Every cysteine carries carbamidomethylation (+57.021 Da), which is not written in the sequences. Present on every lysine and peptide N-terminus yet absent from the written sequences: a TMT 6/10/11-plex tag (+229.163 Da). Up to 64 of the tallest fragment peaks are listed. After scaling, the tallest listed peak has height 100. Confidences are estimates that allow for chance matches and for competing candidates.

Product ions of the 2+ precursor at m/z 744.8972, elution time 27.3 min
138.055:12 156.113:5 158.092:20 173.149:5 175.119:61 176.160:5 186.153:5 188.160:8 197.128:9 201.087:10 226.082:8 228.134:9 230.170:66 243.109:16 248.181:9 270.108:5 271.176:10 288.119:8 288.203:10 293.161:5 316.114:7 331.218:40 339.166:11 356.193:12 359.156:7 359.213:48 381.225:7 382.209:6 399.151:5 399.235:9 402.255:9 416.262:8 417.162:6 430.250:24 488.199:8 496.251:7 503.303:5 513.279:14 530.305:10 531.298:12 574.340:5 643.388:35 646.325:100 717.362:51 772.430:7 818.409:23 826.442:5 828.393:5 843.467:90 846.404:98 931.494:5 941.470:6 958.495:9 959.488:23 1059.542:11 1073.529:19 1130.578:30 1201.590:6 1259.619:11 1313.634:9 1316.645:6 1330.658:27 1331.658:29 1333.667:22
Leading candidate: EATDAELNQLR
ID confidence: 99%
Share of listed intensity explained: 80%; Backbone bonds with an ion: 10 of 10; Protein: Golgin A3 (Golga3, D3ZLD5); Species: Rattus norvegicus; Stretches of unproven order: none
Matched peaks:
y1-NH3: 158.09
y1: 175.12
int. AE: 201.09
int. LN: 228.13
whole tag: 230.17
int. NQ: 243.11
int. ATD-H2O: 270.11
y2-NH3: 271.18
int. ATD: 288.12
y2: 288.20
int. DAE: 316.11
a1: 331.22
int. LNQ: 356.19
int. ATDA: 359.16
b1: 359.21
y3-NH3: 399.24
a2: 402.26
y3: 416.26
int. TDAE: 417.16
b2: 430.25
a3: 503.30
y4: 530.31
b3: 531.30
y5: 643.39
b4: 646.33
b5: 717.36
y6: 772.43
a6: 818.41
y7-NH3: 826.44
b6-H2O: 828.39
y7: 843.47
b6: 846.40
a7: 931.49
b7-H2O: 941.47
y8: 958.50
b7: 959.49
y9: 1059.54
b8: 1073.53
y10: 1130.58
b9: 1201.59

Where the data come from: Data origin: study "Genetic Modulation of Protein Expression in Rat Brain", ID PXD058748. Source organism: Rattus norvegicus. The sample: material: whole brain. Digestion protease: trypsin. The mass spectrometer used was Orbitrap Fusion, with HCD as the fragmentation method.